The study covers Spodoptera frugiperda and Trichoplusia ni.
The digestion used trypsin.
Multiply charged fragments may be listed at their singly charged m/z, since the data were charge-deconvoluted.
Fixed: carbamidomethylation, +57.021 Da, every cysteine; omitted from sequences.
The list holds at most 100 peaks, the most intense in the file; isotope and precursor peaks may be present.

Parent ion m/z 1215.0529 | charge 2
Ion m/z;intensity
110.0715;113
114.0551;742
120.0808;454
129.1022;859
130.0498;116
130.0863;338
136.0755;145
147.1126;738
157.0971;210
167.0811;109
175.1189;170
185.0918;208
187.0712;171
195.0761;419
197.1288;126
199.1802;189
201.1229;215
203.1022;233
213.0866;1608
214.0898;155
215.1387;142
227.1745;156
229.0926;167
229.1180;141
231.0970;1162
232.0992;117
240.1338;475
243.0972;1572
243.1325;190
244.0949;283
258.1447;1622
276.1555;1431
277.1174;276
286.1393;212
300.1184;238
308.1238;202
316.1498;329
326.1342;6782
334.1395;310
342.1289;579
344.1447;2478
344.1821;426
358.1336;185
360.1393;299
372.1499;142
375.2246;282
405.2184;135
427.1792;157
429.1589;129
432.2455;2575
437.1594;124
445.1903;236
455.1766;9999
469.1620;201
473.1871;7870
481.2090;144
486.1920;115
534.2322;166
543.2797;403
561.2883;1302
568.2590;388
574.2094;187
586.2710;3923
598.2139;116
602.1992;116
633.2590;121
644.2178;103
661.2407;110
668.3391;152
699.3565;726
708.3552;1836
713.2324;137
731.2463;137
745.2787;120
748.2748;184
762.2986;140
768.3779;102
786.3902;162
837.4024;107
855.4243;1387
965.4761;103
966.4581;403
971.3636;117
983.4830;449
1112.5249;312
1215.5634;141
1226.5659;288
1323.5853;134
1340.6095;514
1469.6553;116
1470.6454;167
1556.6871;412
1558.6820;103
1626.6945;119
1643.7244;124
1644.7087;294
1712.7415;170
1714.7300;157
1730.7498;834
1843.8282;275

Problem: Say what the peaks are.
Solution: 147.1126 y1, 276.1555 y2, 375.2246 y3, 432.2455 y4, 561.2883 y5, 708.3552 y6, 855.4243 y7, 983.4830 y8, 1112.5249 y9, 1226.5659 y10, 1340.6095 y11, 1469.6553 y12, 1556.6871 y13, 1643.7244 y14, 1730.7498 y15, 1843.8282 y16, 114.0551 b1, 243.0972 b2, 344.1447 b3, 473.1871 b4, 586.2710 b5, 699.3565 b6, 786.3902 b7, 129.1022 y1-H2O, 130.0863 y1-NH3, 258.1447 y2-H2O, 543.2797 y5-H2O, 965.4761 y8-H2O, 966.4581 y8-NH3, 1323.5853 y11-NH3, 1626.6945 y14-NH3, 1712.7415 y15-H2O, 326.1342 b3-H2O, 455.1766 b4-H2O, 568.2590 b5-H2O, 768.3779 b7-H2O, 316.1498 a3, 445.1903 a4, 157.0971 internal GV, 187.0712 internal EG, 199.1802 internal II-CO, 201.1229 internal IS, 203.1022 internal ET-CO, 213.0866 internal ET-H2O, 215.1387 internal EI-CO, 227.1745 internal II, 229.0926 internal NN, 229.1180 internal VE, 231.0970 internal ET, 243.1325 internal EI, 244.0949 internal EN, 277.1174 internal FE, 286.1393 internal EGV, 334.1395 internal FEG, 342.1289 internal ETE-H2O, 344.1821 internal TEI, 358.1336 internal ENN, 360.1393 internal ETE, 372.1499 internal NEQ, 481.2090 internal FFEG, 486.1920 internal NNEQ, 120.0808 immonium F, 214.0898 internal ET-H2O iso1, 232.0992 internal ET iso1

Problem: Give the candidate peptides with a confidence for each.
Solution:
#1 [Acetyl]-AETEIISSSENNEQFFEGVEK: near certain, 99%

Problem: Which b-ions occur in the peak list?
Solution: b1, b2, b3, b4, b5, b6 and b7.

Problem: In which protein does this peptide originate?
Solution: S-adenosylmethionine decarboxylase proenzyme (LOC118271757, A0A9R0ELV4, Spodoptera frugiperda), residues 2 to 22 (other genes whose proteins hold it: 1).